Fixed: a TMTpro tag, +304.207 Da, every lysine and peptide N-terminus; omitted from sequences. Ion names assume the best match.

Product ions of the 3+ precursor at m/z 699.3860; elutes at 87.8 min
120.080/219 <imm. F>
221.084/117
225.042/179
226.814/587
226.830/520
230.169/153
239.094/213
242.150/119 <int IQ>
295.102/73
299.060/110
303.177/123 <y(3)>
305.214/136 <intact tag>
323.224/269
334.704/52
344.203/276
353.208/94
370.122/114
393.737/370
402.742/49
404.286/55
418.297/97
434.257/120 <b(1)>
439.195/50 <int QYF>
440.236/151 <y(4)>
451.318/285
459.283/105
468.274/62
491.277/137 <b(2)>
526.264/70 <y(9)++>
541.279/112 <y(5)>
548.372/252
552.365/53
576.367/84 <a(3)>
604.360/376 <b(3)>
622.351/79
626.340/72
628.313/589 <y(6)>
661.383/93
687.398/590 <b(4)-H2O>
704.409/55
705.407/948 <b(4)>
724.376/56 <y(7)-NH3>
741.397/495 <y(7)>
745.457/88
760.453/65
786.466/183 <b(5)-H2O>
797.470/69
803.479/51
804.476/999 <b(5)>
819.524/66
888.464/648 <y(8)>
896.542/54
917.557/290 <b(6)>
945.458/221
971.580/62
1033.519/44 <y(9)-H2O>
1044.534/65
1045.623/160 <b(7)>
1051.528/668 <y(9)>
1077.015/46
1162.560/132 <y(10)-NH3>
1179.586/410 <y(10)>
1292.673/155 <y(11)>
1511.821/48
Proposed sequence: EGLTVIQYFISTHGAR
Conf.: confident
Precursor error: -1.2 ppm
Matched intensity: 61%
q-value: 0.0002
Protein match: DNA-directed RNA polymerase subunit beta' (rpoC, Q6MJ10)
Protein's organism: Bdellovibrio bacteriovorus
Observed mass: 2095.136 Da
Stretches of unproven order: G14-R16

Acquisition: This sample is of Bdellovibrio bacteriovorus HD100 origin. The sample: strain: HD100 and K-12 MG1655; material: cell pellet; genotype: wild type; medium: Ca/HEPES buffer. The digesting enzyme was trypsin. Tandem mass spectra were obtained on Orbitrap Fusion Lumos.